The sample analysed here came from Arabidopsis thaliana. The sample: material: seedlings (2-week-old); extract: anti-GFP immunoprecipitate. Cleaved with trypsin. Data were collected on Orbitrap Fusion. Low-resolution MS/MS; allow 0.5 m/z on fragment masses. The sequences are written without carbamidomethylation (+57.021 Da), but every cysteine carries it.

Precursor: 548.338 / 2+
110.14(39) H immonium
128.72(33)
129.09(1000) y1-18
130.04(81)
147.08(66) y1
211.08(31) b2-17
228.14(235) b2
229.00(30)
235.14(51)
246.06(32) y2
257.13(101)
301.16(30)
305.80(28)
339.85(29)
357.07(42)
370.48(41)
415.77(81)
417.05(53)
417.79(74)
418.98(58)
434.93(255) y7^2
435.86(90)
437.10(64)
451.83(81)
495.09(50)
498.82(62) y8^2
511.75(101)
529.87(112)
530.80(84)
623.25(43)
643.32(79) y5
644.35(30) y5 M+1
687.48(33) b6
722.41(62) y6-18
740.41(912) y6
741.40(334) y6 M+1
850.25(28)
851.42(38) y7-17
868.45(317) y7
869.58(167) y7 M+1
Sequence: VKKPPHYVK
Reliability: 99%
Molecular formula: C53H86N14O11
Monoisotopic mass: 1094.6600 Da
Bonds covered: 7 of 8
Measured neutral mass: 1094.661 Da